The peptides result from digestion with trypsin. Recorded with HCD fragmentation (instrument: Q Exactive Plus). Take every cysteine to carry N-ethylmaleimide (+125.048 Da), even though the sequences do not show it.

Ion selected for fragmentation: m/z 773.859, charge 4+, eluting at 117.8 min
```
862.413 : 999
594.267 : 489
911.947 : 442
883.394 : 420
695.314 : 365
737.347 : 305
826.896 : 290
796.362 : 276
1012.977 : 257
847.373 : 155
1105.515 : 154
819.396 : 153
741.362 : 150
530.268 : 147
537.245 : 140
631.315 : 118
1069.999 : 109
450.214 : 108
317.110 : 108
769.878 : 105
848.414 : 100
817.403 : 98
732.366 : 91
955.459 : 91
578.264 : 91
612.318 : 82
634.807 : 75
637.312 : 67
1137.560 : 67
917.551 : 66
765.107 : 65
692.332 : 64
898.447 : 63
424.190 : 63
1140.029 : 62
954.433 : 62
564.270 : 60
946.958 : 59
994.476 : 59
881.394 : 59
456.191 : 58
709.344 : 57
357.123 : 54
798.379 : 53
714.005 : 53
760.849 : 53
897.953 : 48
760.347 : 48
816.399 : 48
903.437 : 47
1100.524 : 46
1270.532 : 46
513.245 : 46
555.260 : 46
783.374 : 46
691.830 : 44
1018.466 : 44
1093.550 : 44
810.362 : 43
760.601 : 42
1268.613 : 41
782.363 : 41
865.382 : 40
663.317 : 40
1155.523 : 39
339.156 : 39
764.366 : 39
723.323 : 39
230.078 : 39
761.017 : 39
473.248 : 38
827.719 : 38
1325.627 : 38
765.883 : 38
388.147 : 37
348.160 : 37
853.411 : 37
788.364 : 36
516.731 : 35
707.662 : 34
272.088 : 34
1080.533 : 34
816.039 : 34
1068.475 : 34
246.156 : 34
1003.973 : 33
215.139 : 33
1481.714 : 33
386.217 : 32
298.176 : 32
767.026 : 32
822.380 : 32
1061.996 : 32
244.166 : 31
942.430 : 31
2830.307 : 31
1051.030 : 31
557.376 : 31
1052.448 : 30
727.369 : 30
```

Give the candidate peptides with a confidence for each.
FLDHVYQDHLGGVGGGAVSDNASTTGSGM(ox)AR
Posterior probability: 0.99

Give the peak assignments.
| m/z | ion |
|---|---|
| 230.078 | DN internal |
| 246.156 | y2 |
| 317.110 | SDN internal |
| 339.156 | y7-H2O++ |
| 348.160 | y7++ |
| 386.217 | y4-CH4SO |
| 388.147 | SDNA internal |
| 450.214 | y4 |
| 473.248 | y5-CH4SO |
| 513.245 | b4 |
| 530.268 | y6-CH4SO |
| 537.245 | y5 |
| 578.264 | b9++ |
| 594.267 | y6 |
| 612.318 | b5 |
| 631.315 | y7-CH4SO |
| 634.807 | b10++ |
| 637.312 | b19+++ |
| 663.317 | b11++ |
| 691.830 | b12++ |
| 692.332 | b12++ iso1 |
| 695.314 | y7 |
| 732.366 | y8-CH4SO |
| 737.347 | b22+++ |
| 741.362 | b13++ |
| 769.878 | b14++ |
| 796.362 | y8 |
| 798.379 | b15++ |
| 819.396 | y9-CH4SO |
| 826.896 | b16++ |
| 847.373 | y19-NH3++ |
| 853.411 | b17-H2O++ |
| 862.413 | b17++ |
| 865.382 | y9-H2O |
| 883.394 | y9 |
| 903.437 | b7 |
| 911.947 | b18++ |
| 946.958 | b19-NH3++ |
| 954.433 | y10 |
| 955.459 | b19++ |
| 1003.973 | b20-H2O++ |
| 1012.977 | b20++ |
| 1018.466 | b8 |
| 1068.475 | y11 |
| 1069.999 | b21++ |
| 1105.515 | b22++ |
| 1140.029 | b23-H2O++ |
| 1155.523 | b9 |
| 1268.613 | b10 |
| 1270.532 | y13 |
| 1325.627 | b11 |
| 1481.714 | b13 |

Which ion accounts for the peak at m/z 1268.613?
The identity of the m/z 1268.613 peak is b10: the first 10 residues (FLDHVYQDHL), charge 1+.

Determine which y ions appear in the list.
y2, y4, y5, y6, y7, y8, y9, y10, y11 and y13.

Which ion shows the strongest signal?
Ion: b17++. m/z: 862.413. Corresponds to the first 17 residues (FLDHVYQDHLGGVGGGA), charge 2+.

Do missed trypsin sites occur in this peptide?
The peptide contains none.